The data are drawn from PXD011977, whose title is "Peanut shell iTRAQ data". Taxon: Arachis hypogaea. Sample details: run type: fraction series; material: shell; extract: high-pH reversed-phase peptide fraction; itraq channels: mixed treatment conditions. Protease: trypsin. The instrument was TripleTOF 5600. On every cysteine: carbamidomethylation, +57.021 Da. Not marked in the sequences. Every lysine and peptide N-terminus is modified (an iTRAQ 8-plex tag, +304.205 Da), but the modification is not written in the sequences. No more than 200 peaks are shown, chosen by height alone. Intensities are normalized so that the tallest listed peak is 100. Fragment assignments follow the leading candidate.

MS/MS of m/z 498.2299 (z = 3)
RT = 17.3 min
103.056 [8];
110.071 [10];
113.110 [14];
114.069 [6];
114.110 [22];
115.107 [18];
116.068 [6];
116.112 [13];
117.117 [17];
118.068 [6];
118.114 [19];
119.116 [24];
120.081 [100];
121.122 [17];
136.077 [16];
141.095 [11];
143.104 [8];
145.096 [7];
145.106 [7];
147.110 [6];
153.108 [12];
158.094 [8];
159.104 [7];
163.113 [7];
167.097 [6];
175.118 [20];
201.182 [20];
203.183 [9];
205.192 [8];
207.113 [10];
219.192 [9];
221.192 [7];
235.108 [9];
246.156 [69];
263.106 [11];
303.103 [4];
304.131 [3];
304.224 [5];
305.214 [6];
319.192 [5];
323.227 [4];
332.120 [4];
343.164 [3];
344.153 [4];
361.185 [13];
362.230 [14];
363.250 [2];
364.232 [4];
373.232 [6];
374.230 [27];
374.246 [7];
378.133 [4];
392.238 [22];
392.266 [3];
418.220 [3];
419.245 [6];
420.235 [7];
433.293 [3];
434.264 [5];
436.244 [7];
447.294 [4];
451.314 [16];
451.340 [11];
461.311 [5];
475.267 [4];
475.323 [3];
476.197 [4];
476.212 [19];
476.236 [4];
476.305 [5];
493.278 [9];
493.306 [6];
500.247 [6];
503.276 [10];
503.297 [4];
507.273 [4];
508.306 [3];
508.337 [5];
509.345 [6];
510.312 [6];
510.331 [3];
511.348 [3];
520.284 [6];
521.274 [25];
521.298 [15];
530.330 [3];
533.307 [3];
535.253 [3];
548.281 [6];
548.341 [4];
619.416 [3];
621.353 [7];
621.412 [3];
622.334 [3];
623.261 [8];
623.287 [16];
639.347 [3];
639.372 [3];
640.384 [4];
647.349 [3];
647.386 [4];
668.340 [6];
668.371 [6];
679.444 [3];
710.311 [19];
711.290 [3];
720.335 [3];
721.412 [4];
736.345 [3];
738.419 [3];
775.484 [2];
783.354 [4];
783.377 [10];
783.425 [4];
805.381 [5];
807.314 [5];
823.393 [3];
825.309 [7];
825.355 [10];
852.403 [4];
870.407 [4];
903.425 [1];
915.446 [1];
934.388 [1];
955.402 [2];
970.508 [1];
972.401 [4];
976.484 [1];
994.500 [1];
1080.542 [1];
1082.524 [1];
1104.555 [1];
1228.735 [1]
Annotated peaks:
- 175.118: y(1)
- 246.156: y(2)
- 361.185: y(3)
- 476.212: y(4)
- 623.287: y(5)
- 710.311: y(6)
- 825.355: y(7)
- 972.401: y(8)
- 392.238: b(1)
- 521.298: b(2)
- 668.371: b(3)
- 783.377: b(4)
- 870.407: b(5)
- 158.094: y(1)-NH3
- 343.164: y(3)-H2O
- 344.153: y(3)-NH3
- 807.314: y(7)-H2O
- 955.402: y(8)-NH3
- 503.276: b(2)-H2O
- 852.403: b(5)-H2O
- 493.306: a(2)
- 640.384: a(3)
- 378.133: internal FDD
- 305.214: tag ion
- 113.110: reporter
- 114.110: reporter
- 115.107: reporter
- 116.112: reporter
- 117.117: reporter
- 118.114: reporter
- 119.116: reporter
- 121.122: reporter
Peptide call: SEFDSFDDAR (99%)
Formula: C57[13C]7H93N16[15N]O24
Calculated monoisotopic mass: 1491.6785 Da
Share of listed intensity explained: 39%
Observed mass: 1491.668 Da
Peptide ends: one end was not made by the enzyme